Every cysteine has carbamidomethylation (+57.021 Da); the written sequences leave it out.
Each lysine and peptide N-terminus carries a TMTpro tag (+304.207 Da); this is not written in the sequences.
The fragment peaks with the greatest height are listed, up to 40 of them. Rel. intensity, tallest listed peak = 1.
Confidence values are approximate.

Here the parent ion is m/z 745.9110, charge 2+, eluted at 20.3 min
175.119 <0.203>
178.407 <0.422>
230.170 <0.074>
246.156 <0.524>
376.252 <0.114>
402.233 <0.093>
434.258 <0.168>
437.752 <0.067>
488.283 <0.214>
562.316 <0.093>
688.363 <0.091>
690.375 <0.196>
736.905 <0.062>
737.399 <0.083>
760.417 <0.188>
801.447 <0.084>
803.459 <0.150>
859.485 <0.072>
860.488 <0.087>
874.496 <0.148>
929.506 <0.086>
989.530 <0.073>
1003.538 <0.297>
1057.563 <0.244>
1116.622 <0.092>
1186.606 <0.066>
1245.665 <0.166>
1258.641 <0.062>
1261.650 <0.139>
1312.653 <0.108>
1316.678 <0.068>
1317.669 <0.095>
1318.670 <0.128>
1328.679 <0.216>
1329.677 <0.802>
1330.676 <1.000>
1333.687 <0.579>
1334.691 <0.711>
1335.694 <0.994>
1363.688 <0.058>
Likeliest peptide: EQQLAEIEAR (near certain, 99%)
Formula: C57[13C]7H108N16[15N]2O22 | Theoretical neutral mass: 1489.8061 Da | Precursor mass error: +0.9 ppm | Bonds covered: 9 of 9 | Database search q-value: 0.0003
Peak labels: y2 at 246.16, b6 at 1003.54, y9 at 1057.56, y4 at 488.28, y1 at 175.12, b3 at 690.38, b1 at 434.26, b8 at 1245.67, b4 at 803.46, b5 at 874.50, b2 at 562.32, b7 at 1116.62, y6 at 688.36, y8 at 929.51, y7 at 801.45, precursor-NH3 2+ at 737.40, precursor-H2O 2+ at 736.91

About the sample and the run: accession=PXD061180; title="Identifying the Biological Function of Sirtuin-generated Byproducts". The specimen is from Homo sapiens. Experimental condition: strain: HCT116; material: cell lysate; extract: soluble fraction after 48-58 °C heat gradient; multiplexed treatments: water control, O-acetyl-ADP-ribose, ADP-ribose, nicotinamide, NAD, AMP (1 mM each). Protease used: trypsin. Which instrument and fragmentation? Orbitrap Fusion Lumos and HCD.